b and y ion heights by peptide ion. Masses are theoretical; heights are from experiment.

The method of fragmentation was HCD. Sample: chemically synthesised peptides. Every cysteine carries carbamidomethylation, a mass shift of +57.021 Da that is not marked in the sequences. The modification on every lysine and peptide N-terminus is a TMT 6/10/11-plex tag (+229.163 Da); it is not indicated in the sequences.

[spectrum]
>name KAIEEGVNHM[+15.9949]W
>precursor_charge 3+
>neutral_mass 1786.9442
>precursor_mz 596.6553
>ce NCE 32
205.097,1 [y1]
294.218,2 [b1^2+]
329.736,2 [b2^2+]
352.133,10 [y2]
386.278,3 [b3^2+]
450.800,4 [b4^2+]
489.191,3 [y3]
515.321,6 [b5^2+]
543.832,14 [b6^2+]
593.366,24 [b7^2+]
650.387,100 [b8^2+]
718.917,15 [b9^2+]
1029.635,1 [b5]
1086.656,2 [b6]
1185.724,2 [b7]
1299.767,7 [b8]

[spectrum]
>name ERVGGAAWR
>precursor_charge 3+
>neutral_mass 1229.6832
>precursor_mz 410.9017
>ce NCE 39
175.119,100 [y1]
216.621,3 [y3^2+]
252.140,4 [y4^2+]
258.161,45 [b2^2+]
336.206,3 [b4^2+]
359.213,22 [b1]
361.198,35 [y2]
364.716,9 [b5^2+]
400.235,36 [b6^2+]
432.235,58 [y3]
435.753,50 [b7^2+]
436.746,29 [y8^2+]
503.272,25 [y4]
528.793,19 [b8^2+]
560.294,36 [y5]
617.315,82 [y6]
716.384,30 [y7]
728.425,2 [b5]
799.462,8 [b6]
870.500,12 [b7]
872.485,3 [y8]

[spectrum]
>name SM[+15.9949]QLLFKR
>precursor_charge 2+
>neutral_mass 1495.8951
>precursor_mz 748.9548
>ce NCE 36
175.119,100 [y1]
317.202,53 [b1]
396.768,5 [y4^2+]
453.310,5 [y5^2+]
464.238,10 [b2]
517.340,14 [y6^2+]
532.377,16 [y2]
590.857,5 [y7^2+]
592.296,14 [b3]
661.899,12 [b7^2+]
679.445,29 [y3]
705.380,12 [b4]
792.529,33 [y4]
818.464,7 [b5]
905.613,33 [y5]
1033.672,34 [y6]
1322.791,16 [b7]

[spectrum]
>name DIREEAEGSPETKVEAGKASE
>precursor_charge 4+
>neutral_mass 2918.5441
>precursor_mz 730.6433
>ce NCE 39
148.060,7 [y1]
235.092,6 [y2]
307.695,16 [b3^2+]
345.197,100 [b1]
372.216,7 [b4^2+]
436.737,22 [b5^2+]
458.281,12 [b2]
472.256,5 [b6^2+]
536.777,13 [b7^2+]
565.288,10 [b8^2+]
608.804,9 [b9^2+]
614.382,3 [b3]
634.339,6 [b13^3+]
663.387,5 [y4]
667.362,3 [b14^3+]
688.911,4 [y9^2+]
710.376,3 [b15^3+]
720.409,16 [y5]
721.852,8 [b11^2+]
734.055,1 [b16^3+]
739.435,5 [y10^2+]
743.425,1 [b4]
772.375,3 [b12^2+]
791.446,21 [y6]
803.956,2 [y11^2+]
852.483,10 [y12^2+]
872.468,6 [b5]
920.489,20 [y7]
924.509,3 [y14^2+]
943.505,2 [b6]
951.004,1 [b13^2+]
1000.539,1 [b14^2+]
1019.557,10 [y8]
1024.549,1 [y16^2+]
1072.547,4 [b7]
1100.578,1 [b16^2+]
1129.089,1 [b17^2+]
1129.569,5 [b8]
1153.592,2 [y18^2+]
1216.601,6 [b9]
1442.696,1 [b11]

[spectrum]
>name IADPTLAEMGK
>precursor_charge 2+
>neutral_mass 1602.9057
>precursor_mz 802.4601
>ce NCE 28
343.254,16 [b1]
376.276,4 [y1]
414.291,9 [b2]
433.297,7 [y2]
529.318,100 [b3]
564.338,8 [y3]
693.380,4 [y4]
727.419,2 [b5]
764.417,6 [y5]
840.503,4 [b6]
877.501,2 [y6]
911.540,3 [b7]
978.549,1 [y7]
1040.583,3 [b8]
1075.602,49 [y8]
1171.623,1 [b9]
1190.629,4 [y9]
1261.666,7 [y10]

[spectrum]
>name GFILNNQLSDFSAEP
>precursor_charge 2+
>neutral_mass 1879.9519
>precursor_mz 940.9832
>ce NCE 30
116.071,39 [y1]
316.150,12 [y3]
434.260,13 [b2]
547.344,69 [b3]
660.428,76 [b4]
774.471,52 [b5]
888.514,30 [b6]
1016.573,100 [b7]
1129.657,82 [b8]
1216.689,20 [b9]
1331.716,52 [b10]
1478.784,27 [b11]
1636.853,10 [b13]

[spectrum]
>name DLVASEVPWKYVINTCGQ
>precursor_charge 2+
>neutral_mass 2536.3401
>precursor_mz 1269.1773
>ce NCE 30
147.076,2 [y1]
345.197,20 [b1]
364.129,9 [y3]
458.281,23 [b2]
465.176,7 [y4]
557.350,43 [b3]
579.219,13 [y5]
628.387,27 [b4]
692.303,9 [y6]
715.419,11 [b5]
791.372,3 [y7]
792.464,19 [b10^2+]
797.916,3 [y11^2+]
844.461,52 [b6]
873.995,29 [b11^2+]
923.529,58 [b12^2+]
943.530,100 [b7]
954.435,6 [y8]
980.071,63 [b13^2+]
1037.093,35 [b14^2+]
1040.583,3 [b8]
1087.617,24 [b15^2+]
1167.632,18 [b16^2+]
1196.143,18 [b17^2+]
1226.662,5 [b9]
1311.693,7 [y9]
1497.772,2 [y10]
1583.920,5 [b10]
1594.825,44 [y11]
1693.893,6 [y12]
1746.983,3 [b11]
1822.936,2 [y13]
1846.052,4 [b12]
1909.968,3 [y14]
1959.135,3 [b13]
1981.005,3 [y15]

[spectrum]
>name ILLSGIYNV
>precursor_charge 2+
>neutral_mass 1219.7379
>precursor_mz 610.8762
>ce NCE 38
118.086,2 [y1]
232.129,14 [y2]
343.254,15 [b1]
395.193,1 [y3]
456.338,23 [b2]
569.422,20 [b3]
656.454,16 [b4]
713.476,100 [b5]
826.560,55 [b6]
989.623,9 [b7]